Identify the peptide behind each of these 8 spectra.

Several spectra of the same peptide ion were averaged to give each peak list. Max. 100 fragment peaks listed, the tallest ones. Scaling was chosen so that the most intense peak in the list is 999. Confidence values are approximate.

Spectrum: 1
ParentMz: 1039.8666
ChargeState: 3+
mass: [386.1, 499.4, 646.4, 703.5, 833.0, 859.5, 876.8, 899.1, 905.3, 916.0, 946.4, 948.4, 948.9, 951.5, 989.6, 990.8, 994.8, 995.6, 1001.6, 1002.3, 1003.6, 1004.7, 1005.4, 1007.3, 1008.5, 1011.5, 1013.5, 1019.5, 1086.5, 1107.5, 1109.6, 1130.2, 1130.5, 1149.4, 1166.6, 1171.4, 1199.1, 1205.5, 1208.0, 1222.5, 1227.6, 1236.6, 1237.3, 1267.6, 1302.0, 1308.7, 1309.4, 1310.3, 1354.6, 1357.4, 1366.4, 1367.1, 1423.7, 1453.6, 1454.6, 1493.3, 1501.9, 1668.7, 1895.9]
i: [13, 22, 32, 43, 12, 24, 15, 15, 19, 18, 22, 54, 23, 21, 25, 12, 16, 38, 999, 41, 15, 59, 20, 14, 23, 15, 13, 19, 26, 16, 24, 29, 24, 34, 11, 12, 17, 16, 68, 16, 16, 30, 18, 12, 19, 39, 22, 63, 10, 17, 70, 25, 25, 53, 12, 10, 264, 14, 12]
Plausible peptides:
- SGIEPGPAEISGATSVSQQVIYSGVGFLNRP	0.99
Formula: C137H217N37O46 | Calculated monoisotopic mass: 3116.5778 Da | Protein match: Uncharacterized protein C21B10.08c (SPBC21B10.08c, P78833)
Ion assignments:
- y4, 499.4
- y5, 646.4
- y6, 703.5
- y8, 859.5
- y9, 946.4
- b20²⁺, 948.4
- b10, 951.5
- b30³⁺, 1001.6
- b22²⁺, 1086.5
- y10, 1109.6
- b23²⁺, 1130.2
- b13, 1166.6
- b25²⁺, 1208.0
- b26²⁺, 1236.6
- b14, 1267.6
- y26-H2O²⁺, 1308.7
- b27²⁺, 1310.3
- y27²⁺, 1366.4
- b29²⁺, 1423.7
- b16, 1453.6
- b16+i, 1454.6
- b30²⁺, 1501.9

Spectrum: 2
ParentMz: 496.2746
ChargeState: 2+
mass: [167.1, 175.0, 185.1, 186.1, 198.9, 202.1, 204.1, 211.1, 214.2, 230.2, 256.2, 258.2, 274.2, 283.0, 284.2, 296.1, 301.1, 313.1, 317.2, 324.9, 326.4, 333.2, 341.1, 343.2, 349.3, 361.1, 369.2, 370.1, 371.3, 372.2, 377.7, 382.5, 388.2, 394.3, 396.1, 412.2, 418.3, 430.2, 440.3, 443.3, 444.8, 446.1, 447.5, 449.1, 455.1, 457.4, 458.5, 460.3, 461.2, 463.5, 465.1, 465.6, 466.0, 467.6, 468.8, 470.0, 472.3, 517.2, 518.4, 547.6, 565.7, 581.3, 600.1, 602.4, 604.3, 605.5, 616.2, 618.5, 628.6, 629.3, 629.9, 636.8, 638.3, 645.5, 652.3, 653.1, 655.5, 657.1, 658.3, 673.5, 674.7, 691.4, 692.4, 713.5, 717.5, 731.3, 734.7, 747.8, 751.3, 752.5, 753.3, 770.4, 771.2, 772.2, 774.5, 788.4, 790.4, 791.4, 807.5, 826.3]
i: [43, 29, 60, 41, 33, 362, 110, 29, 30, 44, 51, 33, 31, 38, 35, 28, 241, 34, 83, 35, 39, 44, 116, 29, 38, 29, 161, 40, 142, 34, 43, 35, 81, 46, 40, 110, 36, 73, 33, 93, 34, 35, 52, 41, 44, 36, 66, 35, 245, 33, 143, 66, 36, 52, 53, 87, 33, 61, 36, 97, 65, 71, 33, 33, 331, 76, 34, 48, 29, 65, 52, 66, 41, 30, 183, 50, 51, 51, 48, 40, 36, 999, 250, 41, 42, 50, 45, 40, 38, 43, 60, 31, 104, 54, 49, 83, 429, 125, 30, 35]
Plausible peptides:
- SNVSSSLIGK	0.99
Formula: C41H74N12O16 | Calculated monoisotopic mass: 990.5346 Da | Protein match: Uncharacterized protein C328.01c (SPAC328.01c, O14116)
Ion assignments:
- b2-NH3, 185.1
- b2, 202.1
- y2, 204.1
- b3, 301.1
- y3, 317.2
- b4, 388.2
- y4-H2O, 412.2
- y4, 430.2
- y6, 604.3
- y7, 691.4
- y7+i, 692.4
- b8-H2O, 770.4
- b8, 788.4
- y8, 790.4
- y8+i, 791.4

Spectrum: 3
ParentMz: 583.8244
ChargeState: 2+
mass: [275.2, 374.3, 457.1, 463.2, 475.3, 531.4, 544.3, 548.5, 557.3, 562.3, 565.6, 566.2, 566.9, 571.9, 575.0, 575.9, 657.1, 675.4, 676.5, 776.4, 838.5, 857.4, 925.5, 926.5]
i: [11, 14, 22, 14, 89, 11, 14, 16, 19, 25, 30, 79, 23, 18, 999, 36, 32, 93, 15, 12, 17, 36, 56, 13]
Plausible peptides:
- QLSYSLTVQK	0.99
Formula: C52H87N13O17 | Calculated monoisotopic mass: 1165.6343 Da | Protein match: Intermembrane lipid transfer protein vps1302 (vps1302, O42926)
Ion assignments:
- y2, 275.2
- y3, 374.3
- y4, 475.3
- b5-NH3, 562.3
- parent-H2O²⁺, 575.0
- y6, 675.4
- y6+i, 676.5
- y8, 925.5
- y8+i, 926.5

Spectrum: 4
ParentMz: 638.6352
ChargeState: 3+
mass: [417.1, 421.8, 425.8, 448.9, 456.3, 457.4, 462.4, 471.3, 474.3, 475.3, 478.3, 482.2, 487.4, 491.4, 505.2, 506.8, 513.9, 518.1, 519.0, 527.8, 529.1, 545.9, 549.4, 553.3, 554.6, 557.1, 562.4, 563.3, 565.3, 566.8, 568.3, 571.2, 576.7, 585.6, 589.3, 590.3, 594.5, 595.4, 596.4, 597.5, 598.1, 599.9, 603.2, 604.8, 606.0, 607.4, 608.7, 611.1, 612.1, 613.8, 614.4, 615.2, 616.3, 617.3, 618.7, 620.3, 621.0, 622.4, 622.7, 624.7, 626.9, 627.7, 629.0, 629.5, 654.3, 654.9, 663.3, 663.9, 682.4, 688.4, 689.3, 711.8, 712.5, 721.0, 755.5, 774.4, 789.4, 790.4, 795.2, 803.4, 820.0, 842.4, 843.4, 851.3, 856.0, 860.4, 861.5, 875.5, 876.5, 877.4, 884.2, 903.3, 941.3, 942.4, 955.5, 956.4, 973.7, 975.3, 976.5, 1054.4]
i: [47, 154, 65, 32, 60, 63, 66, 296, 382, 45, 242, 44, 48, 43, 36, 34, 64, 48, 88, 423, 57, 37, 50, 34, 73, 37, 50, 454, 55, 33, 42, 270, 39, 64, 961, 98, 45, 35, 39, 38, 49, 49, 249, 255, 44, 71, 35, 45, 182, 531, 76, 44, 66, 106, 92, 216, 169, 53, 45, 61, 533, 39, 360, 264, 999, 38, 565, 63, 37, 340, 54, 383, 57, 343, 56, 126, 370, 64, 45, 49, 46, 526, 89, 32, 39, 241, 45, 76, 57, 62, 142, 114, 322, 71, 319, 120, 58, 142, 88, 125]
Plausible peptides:
- NAHTEEC(cam)VLATVDPTEK	0.99
Formula: C79H128N22O31S | Calculated monoisotopic mass: 1912.8837 Da | Protein match: Mitochondrial protein import protein mas5 (mas5, O74752)
Ion assignments:
- b7²⁺ or y8-H2O²⁺, 421.8
- y4-H2O, 456.3
- b8²⁺, 471.3
- y4, 474.3
- y4+i, 475.3
- y9-H2O²⁺, 478.3
- b9²⁺, 527.8
- b5, 553.3
- b10²⁺, 563.3
- y5, 589.3
- y5+i, 590.3
- b11-H2O²⁺, 604.8
- b11²⁺, 613.8
- y11²⁺, 617.3
- b12-H2O²⁺ or a6, 654.3
- b12²⁺, 663.3
- y6, 688.4
- y6+i, 689.3
- b13-H2O²⁺, 711.8
- b13²⁺, 721.0
- y7, 789.4
- y7+i, 790.4
- b7, 842.4
- b7+i, 843.4
- y8, 860.4
- y8+i, 861.5
- b8, 941.3
- b8+i, 942.4
- b9, 1054.4

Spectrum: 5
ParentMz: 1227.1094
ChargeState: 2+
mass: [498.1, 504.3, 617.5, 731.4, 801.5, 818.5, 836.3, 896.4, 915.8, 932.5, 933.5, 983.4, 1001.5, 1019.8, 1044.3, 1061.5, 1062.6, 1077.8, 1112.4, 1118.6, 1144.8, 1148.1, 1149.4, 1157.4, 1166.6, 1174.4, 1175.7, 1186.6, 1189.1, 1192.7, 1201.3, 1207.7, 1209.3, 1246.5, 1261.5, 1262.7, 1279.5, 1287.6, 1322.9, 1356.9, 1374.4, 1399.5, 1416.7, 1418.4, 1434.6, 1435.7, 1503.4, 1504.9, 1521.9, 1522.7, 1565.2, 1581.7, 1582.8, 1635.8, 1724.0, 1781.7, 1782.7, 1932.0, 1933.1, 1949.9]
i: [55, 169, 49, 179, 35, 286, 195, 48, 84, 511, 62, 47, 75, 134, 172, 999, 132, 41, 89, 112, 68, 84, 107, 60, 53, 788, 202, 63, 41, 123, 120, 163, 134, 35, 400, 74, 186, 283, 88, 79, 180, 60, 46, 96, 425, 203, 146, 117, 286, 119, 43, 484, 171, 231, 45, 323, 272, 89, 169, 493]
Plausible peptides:
- SIDDLQSLFM(ox)IIENSNIDELK	0.99
Formula: C106H173N25O39S | Calculated monoisotopic mass: 2452.2043 Da | Protein match: Uncharacterized protein ely5 (ely5, O94384)
Ion assignments:
- y4, 504.3
- y5, 617.5
- y6, 731.4
- y7-NH3, 801.5
- y7, 818.5
- y8, 932.5
- y8+i, 933.5
- b9-H2O, 1001.5
- y9, 1061.5
- y9+i, 1062.6
- b10-NH3, 1149.4
- y10-NH3, 1157.4
- b10, 1166.6
- y10, 1174.4
- b11-H2O, 1261.5
- b11, 1279.5
- y11, 1287.6
- y12-H2O, 1416.7
- y12, 1434.6
- y12+i, 1435.7
- b13, 1521.9
- y13, 1581.7
- y13+i, 1582.8
- b14, 1635.8
- y15, 1781.7
- y15+i, 1782.7
- b17-H2O, 1932.0
- b17, 1949.9

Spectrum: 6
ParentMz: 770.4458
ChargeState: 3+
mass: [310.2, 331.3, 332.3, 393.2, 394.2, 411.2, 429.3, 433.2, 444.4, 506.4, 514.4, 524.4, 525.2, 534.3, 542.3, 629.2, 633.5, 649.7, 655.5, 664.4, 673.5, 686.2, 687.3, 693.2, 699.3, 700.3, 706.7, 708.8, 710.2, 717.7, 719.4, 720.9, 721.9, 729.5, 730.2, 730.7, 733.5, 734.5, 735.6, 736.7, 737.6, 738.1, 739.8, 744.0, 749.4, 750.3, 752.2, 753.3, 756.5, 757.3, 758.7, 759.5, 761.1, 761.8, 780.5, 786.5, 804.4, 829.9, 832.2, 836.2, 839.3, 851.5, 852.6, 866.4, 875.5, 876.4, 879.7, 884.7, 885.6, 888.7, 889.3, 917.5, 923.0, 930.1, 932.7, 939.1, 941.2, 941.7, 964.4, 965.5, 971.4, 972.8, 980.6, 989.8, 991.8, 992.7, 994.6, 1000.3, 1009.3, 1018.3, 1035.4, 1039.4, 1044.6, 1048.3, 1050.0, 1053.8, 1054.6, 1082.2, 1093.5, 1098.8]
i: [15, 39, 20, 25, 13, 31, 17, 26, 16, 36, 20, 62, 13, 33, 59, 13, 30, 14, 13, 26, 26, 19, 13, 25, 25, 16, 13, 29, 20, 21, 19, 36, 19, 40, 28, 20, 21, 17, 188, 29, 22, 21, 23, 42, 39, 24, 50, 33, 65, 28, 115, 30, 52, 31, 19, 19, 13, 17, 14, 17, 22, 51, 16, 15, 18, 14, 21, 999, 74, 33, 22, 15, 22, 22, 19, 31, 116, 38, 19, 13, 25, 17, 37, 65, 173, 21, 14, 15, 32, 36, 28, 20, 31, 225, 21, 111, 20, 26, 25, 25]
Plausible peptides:
- ITLTLPVVTHAQAIAFVTTGAGK	0.99
Formula: C106H177N27O30 | Calculated monoisotopic mass: 2308.3155 Da | Protein match: Probable 6-phosphogluconolactonase (SPCC16C4.10, O74455)
Ion assignments:
- y5, 433.2
- y6, 534.3
- b5, 542.3
- y7, 633.5
- y9, 851.5
- y9+i, 852.6
- y18²⁺, 884.7
- y19²⁺, 941.2
- y20²⁺, 991.8
- y21²⁺, 1048.3
- b21²⁺, 1053.8

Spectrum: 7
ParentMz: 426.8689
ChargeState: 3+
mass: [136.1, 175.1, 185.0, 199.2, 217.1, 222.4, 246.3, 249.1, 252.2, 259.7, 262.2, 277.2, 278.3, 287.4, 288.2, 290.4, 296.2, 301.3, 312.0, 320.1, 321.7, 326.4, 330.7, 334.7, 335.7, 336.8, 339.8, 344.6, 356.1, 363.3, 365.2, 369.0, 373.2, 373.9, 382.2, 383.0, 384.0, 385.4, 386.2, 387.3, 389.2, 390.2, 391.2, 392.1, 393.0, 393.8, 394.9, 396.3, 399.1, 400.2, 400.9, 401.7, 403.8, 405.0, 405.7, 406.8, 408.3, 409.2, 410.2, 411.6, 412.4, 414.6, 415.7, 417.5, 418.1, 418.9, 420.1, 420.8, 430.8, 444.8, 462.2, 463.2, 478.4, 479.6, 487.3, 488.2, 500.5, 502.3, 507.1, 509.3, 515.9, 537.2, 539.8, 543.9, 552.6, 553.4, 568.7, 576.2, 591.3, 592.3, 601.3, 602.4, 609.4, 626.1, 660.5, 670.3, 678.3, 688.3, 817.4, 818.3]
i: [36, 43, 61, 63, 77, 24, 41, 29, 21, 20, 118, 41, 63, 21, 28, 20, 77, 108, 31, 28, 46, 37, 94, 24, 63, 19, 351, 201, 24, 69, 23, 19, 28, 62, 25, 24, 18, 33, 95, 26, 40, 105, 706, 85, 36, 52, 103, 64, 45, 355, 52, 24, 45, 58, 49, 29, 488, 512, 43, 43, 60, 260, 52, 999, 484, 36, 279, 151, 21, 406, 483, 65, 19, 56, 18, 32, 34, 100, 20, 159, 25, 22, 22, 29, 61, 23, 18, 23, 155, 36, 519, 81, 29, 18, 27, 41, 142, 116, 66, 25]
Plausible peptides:
- RTEDVSEAESR	0.99
Formula: C49H83N17O23 | Calculated monoisotopic mass: 1277.5848 Da | Protein match: ATPase family gene 2 protein (afg2, O60058)
Ion assignments:
- y1, 175.1
- y2, 262.2
- b5²⁺, 301.3
- y6-H2O²⁺, 330.7
- y6²⁺, 339.8
- b6²⁺, 344.6
- y3-H2O, 373.2
- y7²⁺, 389.2
- y3, 391.2
- y3+i, 392.1
- b7-H2O²⁺, 400.2
- b7²⁺, 409.2
- b8²⁺, 444.8
- y4, 462.2
- y4+i, 463.2
- b4, 502.3
- b9²⁺, 509.3
- y5, 591.3
- y5+i, 592.3
- b5, 601.3
- b5+i, 602.4
- y6, 678.3
- b6, 688.3
- b7, 817.4
- b7+i, 818.3

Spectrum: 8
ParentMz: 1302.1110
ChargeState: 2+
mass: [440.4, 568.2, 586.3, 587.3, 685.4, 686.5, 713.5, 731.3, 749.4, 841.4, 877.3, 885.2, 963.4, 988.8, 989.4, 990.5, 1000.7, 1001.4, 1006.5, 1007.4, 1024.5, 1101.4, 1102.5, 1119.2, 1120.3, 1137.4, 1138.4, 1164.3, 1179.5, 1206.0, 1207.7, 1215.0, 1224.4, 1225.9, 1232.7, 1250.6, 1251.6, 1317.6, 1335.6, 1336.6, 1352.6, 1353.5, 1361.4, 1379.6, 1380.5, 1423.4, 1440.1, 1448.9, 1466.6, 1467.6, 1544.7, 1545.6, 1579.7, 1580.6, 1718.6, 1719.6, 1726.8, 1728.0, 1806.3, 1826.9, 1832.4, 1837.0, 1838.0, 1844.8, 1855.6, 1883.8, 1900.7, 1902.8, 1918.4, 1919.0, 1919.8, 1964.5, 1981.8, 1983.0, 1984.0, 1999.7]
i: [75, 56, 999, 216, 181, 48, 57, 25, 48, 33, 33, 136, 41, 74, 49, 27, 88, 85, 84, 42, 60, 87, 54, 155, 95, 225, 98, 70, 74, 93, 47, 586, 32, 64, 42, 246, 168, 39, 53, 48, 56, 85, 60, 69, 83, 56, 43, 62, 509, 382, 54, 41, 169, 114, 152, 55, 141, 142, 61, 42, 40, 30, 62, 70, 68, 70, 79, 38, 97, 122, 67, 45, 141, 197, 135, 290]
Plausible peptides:
- SSPSDFQQFISESYDSLVPNLDK	0.99
Formula: C115H171N27O42 | Calculated monoisotopic mass: 2602.2075 Da | Protein match: Stress response protein ish1 (ish1, Q9Y7X6)
Ion assignments:
- y5-H2O, 568.2
- y5, 586.3
- y5+i, 587.3
- y6, 685.4
- y6+i, 686.5
- b7-H2O, 731.3
- b7, 749.4
- b8, 877.3
- y8, 885.2
- y9, 1000.7
- b9-H2O, 1006.5
- b9, 1024.5
- b10-H2O, 1119.2
- b10, 1137.4
- b10+i, 1138.4
- y21-H2O²⁺, 1206.0
- y21²⁺, 1215.0
- b11, 1224.4
- y11-H2O, 1232.7
- y11, 1250.6
- y11+i, 1251.6
- b12-H2O, 1335.6
- b12, 1353.5
- y12, 1379.6
- b13-NH3, 1423.4
- y13, 1466.6
- y13+i, 1467.6
- y14, 1579.7
- y14+i, 1580.6
- b15, 1718.6
- b15+i, 1719.6
- y15, 1726.8
- y15+i, 1728.0
- y16-H2O, 1837.0
- b17-H2O, 1900.7
- b17, 1919.0
- b17+i, 1919.8
- y17, 1983.0
- y17+i, 1984.0
- b18-H2O, 1999.7

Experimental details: The specimen is from Schizosaccharomyces pombe. For these spectra the fragmentation method was CID. The fragment scans are low resolution (about ±0.5 m/z).